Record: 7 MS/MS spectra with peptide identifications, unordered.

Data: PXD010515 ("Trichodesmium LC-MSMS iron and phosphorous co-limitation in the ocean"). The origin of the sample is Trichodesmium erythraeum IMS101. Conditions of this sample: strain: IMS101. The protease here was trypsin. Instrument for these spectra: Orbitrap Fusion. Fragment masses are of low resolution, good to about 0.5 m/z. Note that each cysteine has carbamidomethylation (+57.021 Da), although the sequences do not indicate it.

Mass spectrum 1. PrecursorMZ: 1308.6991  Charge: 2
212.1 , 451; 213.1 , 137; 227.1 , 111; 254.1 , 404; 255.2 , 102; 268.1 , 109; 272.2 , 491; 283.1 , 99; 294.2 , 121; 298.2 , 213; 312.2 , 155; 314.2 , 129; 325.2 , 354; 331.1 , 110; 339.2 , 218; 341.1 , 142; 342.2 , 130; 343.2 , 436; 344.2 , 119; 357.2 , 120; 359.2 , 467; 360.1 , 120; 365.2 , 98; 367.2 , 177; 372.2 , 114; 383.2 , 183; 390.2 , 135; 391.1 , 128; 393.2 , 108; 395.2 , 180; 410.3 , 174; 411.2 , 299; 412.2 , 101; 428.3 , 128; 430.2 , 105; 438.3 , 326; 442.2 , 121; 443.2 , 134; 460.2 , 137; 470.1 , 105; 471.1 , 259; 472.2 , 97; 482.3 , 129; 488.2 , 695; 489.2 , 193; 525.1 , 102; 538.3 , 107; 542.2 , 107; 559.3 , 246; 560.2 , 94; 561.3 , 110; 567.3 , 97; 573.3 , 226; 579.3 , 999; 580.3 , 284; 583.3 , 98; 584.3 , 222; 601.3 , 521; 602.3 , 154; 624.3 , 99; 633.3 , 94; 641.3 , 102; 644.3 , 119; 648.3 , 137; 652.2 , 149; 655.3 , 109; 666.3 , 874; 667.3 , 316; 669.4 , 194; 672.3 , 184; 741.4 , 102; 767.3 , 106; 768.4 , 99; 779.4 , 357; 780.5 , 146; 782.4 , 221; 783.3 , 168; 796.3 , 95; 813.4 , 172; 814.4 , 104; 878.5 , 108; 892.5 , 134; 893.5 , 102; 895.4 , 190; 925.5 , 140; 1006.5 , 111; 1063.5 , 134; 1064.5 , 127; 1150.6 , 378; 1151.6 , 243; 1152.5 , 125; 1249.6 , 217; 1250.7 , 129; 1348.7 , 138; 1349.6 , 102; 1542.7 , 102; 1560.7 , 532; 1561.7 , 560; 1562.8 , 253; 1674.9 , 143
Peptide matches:
1) LGTIAPNFELPDVVSGNIISPSTFK, firm, 98%
Labelled peaks:
| m/z | ion |
|---|---|
| 254.1 | b3-H2O |
| 272.2 | b3 |
| 294.2 | y2 |
| 357.2 | a4 |
| 367.2 | b4-H2O |
| 395.2 | y3 |
| 428.3 | a5 |
| 438.3 | b5-H2O |
| 482.3 | y4 |
| 561.3 | y5-H2O |
| 579.3 | y5 |
| 580.3 | y5 isotope |
| 648.3 | y6-H2O |
| 666.3 | y6 |
| 779.4 | y7 |
| 780.5 | y7 isotope |
| 796.3 | b8-H2O |
| 814.4 | b8 |
| 892.5 | y8 |
| 925.5 | b9-H2O |
| 1006.5 | y9 |
| 1063.5 | y10 |
| 1150.6 | y11 |
| 1151.6 | y11 isotope |
| 1249.6 | y12 |
| 1250.7 | y12 isotope |
| 1348.7 | y13 |
| 1542.7 | y15-H2O |
| 1560.7 | y15 |
| 1561.7 | y15 isotope |

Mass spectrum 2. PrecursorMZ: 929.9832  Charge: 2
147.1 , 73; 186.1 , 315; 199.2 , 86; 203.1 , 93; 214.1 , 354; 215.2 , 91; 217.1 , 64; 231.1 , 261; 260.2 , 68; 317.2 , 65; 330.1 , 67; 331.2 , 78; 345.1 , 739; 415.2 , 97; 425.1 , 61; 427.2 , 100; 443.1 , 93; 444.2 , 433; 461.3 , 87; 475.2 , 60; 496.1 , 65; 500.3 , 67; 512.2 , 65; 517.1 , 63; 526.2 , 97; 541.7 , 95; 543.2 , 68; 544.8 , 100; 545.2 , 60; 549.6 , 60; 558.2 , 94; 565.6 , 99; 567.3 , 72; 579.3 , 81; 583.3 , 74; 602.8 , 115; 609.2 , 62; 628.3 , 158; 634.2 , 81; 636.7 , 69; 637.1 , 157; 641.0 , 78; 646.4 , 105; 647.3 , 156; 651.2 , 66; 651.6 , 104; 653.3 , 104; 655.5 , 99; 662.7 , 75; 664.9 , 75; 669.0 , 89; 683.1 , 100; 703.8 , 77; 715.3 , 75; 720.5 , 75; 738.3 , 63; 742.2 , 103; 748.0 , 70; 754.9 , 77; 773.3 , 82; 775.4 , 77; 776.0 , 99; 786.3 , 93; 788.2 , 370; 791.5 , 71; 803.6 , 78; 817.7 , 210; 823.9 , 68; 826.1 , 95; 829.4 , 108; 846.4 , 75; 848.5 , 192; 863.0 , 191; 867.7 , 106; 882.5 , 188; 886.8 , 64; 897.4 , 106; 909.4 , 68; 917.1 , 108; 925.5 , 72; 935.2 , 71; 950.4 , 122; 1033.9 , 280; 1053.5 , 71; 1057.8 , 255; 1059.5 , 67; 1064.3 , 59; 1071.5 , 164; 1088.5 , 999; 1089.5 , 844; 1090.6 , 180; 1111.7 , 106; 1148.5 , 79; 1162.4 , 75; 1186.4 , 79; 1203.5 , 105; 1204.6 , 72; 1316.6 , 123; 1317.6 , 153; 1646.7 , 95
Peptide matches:
1) NVMVVLDPSEEGKNSLK, firm, 99%
Labelled peaks:
| m/z | ion |
|---|---|
| 147.1 | y1 |
| 186.1 | a2 |
| 214.1 | b2 |
| 260.2 | y2 |
| 317.2 | a3 |
| 330.1 | y3-NH3 |
| 345.1 | b3 |
| 427.2 | b4-NH3 |
| 444.2 | b4 |
| 461.3 | y4 |
| 496.1 | y9++ |
| 526.2 | b5-NH3 |
| 543.2 | b5 |
| 544.8 | y10++ |
| 602.8 | y11++ |
| 628.3 | a6 or y6-H2O |
| 646.4 | y6 |
| 775.4 | y7 |
| 1071.5 | y10-NH3 |
| 1088.5 | y10 |
| 1089.5 | y10 isotope |
| 1203.5 | y11 |
| 1204.6 | y11 isotope |
| 1316.6 | y12 |

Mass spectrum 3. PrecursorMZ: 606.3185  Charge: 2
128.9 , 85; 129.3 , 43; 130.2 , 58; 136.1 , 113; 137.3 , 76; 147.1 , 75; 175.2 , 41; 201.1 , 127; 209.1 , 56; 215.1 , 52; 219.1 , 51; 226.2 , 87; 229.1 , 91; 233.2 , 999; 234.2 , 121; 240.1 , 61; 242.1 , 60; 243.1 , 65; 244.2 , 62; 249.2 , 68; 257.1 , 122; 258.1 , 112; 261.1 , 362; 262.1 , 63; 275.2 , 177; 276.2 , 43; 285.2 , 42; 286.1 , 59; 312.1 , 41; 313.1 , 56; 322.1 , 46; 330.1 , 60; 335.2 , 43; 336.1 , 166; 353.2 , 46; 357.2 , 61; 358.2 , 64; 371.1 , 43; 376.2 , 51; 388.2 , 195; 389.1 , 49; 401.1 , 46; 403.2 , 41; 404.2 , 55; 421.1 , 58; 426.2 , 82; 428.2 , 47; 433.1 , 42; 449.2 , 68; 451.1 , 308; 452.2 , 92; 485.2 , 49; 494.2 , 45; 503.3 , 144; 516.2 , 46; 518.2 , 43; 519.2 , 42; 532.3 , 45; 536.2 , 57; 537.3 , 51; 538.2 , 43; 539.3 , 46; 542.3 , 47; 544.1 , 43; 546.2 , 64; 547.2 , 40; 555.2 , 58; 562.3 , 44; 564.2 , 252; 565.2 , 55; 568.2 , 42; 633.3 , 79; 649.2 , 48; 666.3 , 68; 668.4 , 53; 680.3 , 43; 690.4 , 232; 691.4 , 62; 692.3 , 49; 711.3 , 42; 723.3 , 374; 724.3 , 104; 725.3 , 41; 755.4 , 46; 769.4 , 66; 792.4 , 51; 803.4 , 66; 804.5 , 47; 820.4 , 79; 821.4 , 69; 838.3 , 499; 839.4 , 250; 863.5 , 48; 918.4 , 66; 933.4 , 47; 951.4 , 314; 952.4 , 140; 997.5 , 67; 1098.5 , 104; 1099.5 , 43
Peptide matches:
1) IFIDGYDIQK, firm, 99%
Labelled peaks:
| m/z | ion |
|---|---|
| 136.1 | Imm-Y |
| 147.1 | y1 |
| 233.2 | a2 |
| 243.1 | b2-H2O |
| 257.1 | y2-H2O |
| 261.1 | b2 |
| 275.2 | y2 |
| 388.2 | y3 |
| 389.1 | y3 isotope |
| 485.2 | y4-H2O |
| 503.3 | y4 |
| 546.2 | b5 |
| 649.2 | y5-NH3 |
| 666.3 | y5 |
| 723.3 | y6 |
| 724.3 | y6 isotope |
| 820.4 | y7-H2O |
| 838.3 | y7 |
| 839.4 | y7 isotope |
| 933.4 | y8-H2O |
| 951.4 | y8 |
| 952.4 | y8 isotope |
| 1098.5 | y9 |
| 1099.5 | y9 isotope |

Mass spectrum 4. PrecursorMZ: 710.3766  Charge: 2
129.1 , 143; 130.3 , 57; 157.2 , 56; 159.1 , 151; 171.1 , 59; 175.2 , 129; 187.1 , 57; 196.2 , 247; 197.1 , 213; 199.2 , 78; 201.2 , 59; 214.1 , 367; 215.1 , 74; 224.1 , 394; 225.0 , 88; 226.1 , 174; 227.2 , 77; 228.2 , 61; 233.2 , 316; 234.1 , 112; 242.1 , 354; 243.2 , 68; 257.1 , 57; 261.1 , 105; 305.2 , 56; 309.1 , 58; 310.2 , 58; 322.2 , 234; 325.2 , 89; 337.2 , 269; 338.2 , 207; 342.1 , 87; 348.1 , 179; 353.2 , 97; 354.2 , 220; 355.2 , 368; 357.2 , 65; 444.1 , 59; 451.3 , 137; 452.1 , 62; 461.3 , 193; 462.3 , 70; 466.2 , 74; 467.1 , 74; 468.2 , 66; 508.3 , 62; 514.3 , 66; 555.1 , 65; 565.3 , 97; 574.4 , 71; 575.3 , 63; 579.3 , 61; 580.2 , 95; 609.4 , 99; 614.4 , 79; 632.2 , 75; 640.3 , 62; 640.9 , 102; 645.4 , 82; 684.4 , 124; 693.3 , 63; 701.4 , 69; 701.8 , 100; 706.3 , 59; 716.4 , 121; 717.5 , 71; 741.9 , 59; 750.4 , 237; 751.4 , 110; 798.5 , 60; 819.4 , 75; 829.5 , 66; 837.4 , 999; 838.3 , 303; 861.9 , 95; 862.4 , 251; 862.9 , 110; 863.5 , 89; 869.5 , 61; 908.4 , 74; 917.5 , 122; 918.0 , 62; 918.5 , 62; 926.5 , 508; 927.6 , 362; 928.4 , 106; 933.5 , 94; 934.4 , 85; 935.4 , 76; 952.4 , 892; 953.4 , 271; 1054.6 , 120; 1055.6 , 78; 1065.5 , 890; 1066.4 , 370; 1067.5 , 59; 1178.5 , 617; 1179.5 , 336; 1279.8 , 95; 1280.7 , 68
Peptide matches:
1) QLIIDSGIEEFR, firm, 99%
Labelled peaks:
| m/z | ion |
|---|---|
| 157.2 | y1-H2O |
| 175.2 | y1 |
| 214.1 | a2 |
| 224.1 | b2-H2O |
| 242.1 | b2 |
| 305.2 | y2-NH3 |
| 322.2 | y2 |
| 337.2 | b3-H2O |
| 355.2 | b3 |
| 451.3 | b4-NH3 or y3 |
| 565.3 | b5-H2O |
| 580.2 | y4 |
| 693.3 | y5 |
| 701.4 | parent-H2O++ |
| 750.4 | y6 |
| 751.4 | y6 isotope |
| 819.4 | y7-H2O |
| 837.4 | y7 |
| 838.3 | y7 isotope |
| 952.4 | y8 |
| 953.4 | y8 isotope |
| 1065.5 | y9 |
| 1066.4 | y9 isotope |
| 1178.5 | y10 |
| 1179.5 | y10 isotope |

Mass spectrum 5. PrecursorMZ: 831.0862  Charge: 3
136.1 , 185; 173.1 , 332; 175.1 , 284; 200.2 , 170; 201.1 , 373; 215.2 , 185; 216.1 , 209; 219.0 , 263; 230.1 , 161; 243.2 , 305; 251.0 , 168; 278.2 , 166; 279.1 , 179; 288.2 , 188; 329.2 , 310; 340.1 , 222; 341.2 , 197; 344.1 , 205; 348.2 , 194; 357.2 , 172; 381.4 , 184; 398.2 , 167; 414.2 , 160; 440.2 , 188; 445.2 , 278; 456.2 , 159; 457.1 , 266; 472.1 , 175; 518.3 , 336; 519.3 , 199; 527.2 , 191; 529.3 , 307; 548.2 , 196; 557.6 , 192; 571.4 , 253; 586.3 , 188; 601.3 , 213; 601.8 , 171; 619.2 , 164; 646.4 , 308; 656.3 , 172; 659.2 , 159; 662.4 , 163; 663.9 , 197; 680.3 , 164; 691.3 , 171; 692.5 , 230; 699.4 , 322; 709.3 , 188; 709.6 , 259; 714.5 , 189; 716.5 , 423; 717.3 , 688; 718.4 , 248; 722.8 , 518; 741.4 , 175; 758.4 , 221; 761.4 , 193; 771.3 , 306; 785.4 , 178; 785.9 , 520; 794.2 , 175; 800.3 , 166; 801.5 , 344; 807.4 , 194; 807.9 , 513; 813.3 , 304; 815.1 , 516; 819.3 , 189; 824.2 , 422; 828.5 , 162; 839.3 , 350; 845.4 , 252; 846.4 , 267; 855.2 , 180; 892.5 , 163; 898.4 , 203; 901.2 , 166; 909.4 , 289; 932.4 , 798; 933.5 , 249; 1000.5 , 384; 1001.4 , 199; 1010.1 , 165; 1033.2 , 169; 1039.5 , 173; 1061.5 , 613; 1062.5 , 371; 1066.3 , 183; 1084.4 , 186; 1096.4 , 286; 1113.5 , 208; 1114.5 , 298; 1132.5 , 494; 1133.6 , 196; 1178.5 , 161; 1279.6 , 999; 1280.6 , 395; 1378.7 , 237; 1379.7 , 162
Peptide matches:
1) SLQAEQTQNLVFAESQAQETIR, firm, 99%
Labelled peaks:
| m/z | ion |
|---|---|
| 173.1 | a2 |
| 175.1 | y1 |
| 201.1 | b2 |
| 288.2 | y2 |
| 329.2 | b3 |
| 518.3 | y4 |
| 529.3 | b5 |
| 646.4 | y5 |
| 680.3 | b12++ |
| 717.3 | y6 |
| 718.4 | y6 isotope |
| 741.4 | b7-NH3 |
| 758.4 | b7 |
| 771.3 | b14-H2O++ |
| 815.1 | b15-H2O++ |
| 824.2 | b15++ |
| 845.4 | y7 |
| 932.4 | y8 |
| 933.5 | y8 isotope |
| 1000.5 | b9 |
| 1001.4 | b9 isotope |
| 1061.5 | y9 |
| 1062.5 | y9 isotope |
| 1113.5 | b10 |
| 1114.5 | y10-H2O |
| 1132.5 | y10 |
| 1133.6 | y10 isotope |
| 1279.6 | y11 |
| 1280.6 | y11 isotope |
| 1378.7 | y12 |
| 1379.7 | y12 isotope |

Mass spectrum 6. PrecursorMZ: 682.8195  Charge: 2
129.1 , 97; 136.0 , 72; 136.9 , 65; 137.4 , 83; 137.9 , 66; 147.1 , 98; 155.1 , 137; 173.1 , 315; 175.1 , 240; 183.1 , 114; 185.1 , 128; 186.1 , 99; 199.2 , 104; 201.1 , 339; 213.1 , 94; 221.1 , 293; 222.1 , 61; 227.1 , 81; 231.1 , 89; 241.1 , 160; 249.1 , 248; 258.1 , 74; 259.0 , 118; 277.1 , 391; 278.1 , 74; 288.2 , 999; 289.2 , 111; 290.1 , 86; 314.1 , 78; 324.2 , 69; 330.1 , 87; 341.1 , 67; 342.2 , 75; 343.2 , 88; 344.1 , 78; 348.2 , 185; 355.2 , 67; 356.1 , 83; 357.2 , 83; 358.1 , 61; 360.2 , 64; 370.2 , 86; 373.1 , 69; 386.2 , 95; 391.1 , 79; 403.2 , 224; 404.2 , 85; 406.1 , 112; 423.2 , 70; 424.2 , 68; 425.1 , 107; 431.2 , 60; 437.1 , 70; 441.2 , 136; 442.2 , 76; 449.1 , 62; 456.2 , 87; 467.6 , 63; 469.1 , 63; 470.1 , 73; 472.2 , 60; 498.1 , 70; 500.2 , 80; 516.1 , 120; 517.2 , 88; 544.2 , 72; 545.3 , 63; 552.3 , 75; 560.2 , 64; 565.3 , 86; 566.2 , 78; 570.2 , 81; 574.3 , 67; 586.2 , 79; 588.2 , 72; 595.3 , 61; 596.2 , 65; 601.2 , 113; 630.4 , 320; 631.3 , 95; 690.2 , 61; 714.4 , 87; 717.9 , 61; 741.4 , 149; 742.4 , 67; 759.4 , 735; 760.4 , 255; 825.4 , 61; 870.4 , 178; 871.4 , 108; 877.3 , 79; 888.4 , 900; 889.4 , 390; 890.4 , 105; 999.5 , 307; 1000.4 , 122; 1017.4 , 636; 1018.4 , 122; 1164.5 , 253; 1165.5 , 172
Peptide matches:
1) EAFEEENIDLR, firm, 99%
Labelled peaks:
| m/z | ion |
|---|---|
| 173.1 | a2 |
| 175.1 | y1 |
| 183.1 | b2-H2O |
| 201.1 | b2 |
| 288.2 | y2 |
| 330.1 | b3-H2O |
| 348.2 | b3 |
| 386.2 | y3-NH3 |
| 403.2 | y3 |
| 404.2 | y3 isotope |
| 449.1 | a4 |
| 588.2 | b5-H2O |
| 630.4 | y5 |
| 631.3 | y5 isotope |
| 741.4 | y6-H2O |
| 759.4 | y6 |
| 760.4 | y6 isotope |
| 870.4 | y7-H2O |
| 888.4 | y7 |
| 889.4 | y7 isotope |
| 1017.4 | y8 |
| 1018.4 | y8 isotope |
| 1164.5 | y9 |
| 1165.5 | y9 isotope |

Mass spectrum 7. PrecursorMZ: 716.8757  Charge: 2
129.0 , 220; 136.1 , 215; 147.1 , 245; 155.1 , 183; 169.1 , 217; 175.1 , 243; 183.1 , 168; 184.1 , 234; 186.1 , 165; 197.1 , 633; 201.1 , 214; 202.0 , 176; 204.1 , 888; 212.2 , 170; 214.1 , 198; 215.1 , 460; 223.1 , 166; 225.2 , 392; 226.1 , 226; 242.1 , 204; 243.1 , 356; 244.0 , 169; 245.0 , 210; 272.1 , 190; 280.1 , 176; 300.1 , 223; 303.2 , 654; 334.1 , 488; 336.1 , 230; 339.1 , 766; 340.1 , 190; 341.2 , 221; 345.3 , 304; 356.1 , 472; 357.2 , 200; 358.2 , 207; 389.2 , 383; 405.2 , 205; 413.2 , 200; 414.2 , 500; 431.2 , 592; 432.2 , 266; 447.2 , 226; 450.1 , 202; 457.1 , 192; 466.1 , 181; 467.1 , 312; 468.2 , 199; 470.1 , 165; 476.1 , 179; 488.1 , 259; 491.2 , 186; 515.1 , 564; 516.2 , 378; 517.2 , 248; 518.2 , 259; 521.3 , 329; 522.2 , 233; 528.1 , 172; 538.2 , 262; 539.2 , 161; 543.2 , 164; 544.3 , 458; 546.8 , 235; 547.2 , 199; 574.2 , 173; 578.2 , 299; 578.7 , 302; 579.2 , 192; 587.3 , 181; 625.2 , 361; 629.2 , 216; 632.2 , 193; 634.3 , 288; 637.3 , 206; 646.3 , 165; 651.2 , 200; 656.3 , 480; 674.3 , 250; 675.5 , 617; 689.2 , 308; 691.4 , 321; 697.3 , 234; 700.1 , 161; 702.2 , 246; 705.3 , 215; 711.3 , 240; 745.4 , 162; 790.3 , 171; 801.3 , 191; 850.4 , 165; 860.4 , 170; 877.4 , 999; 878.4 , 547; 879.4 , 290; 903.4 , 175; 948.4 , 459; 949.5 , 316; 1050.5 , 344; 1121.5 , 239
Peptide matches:
1) ELNQAGEFIQVGK, firm, 99%
Labelled peaks:
| m/z | ion |
|---|---|
| 129.0 | y1-H2O |
| 147.1 | y1 |
| 186.1 | y2-H2O |
| 204.1 | y2 |
| 215.1 | a2 |
| 225.2 | b2-H2O |
| 243.1 | b2 |
| 303.2 | y3 |
| 339.1 | b3-H2O |
| 357.2 | b3 |
| 413.2 | y4-H2O |
| 431.2 | y4 |
| 467.1 | b4-H2O |
| 528.1 | a5 |
| 538.2 | b5-H2O |
| 544.3 | y5 |
| 674.3 | y6-NH3 |
| 691.4 | y6 |
| 860.4 | y8-NH3 |
| 877.4 | y8 |
| 878.4 | y8 isotope |
| 948.4 | y9 |
| 949.5 | y9 isotope |